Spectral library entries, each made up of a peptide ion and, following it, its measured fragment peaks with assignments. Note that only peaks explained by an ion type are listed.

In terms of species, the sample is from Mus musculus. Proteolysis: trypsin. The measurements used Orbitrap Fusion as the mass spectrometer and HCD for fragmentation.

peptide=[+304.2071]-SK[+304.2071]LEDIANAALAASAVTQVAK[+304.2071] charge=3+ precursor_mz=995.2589
1. 230.114 (40) int TQ
2. 305.215 (55) cleaved tag
3. 329.183 (27) int VTQ
4. 451.322 (304) y1
5. 522.359 (411) y2
6. 533.842 (35) b4^2
7. 591.357 (354) b5^2
8. 621.426 (207) y3
9. 647.900 (131) b6^2
10. 683.418 (217) b7^2
11. 732.460 (38) y4-17
12. 740.439 (469) b8^2
13. 749.488 (120) y4
14. 766.953 (32) b9-18^2
15. 775.958 (746) b9^2
16. 802.468 (27) b10-18^2
17. 802.965 (78) b10-17^2
18. 811.476 (1000) b10^2
19. 850.534 (303) y5
20. 859.510 (60) b11-17^2
21. 868.018 (448) b11^2
22. 894.534 (33) b12-18^2
23. 895.026 (43) b12-17^2
24. 903.538 (385) b12^2
25. 939.057 (154) b13^2
26. 949.604 (103) y6
27. 973.566 (97) b14-18^2
28. 982.579 (40) b14^2
29. 1009.085 (105) b15-18^2
30. 1020.642 (55) y7
31. 1066.672 (35) b4
32. 1107.672 (91) y8
33. 1178.707 (93) y9
34. 1181.705 (63) b5
35. 1249.746 (87) y10
36. 1294.783 (34) b6
37. 1362.835 (33) y11
38. 1365.828 (34) b7
Conf.: 99%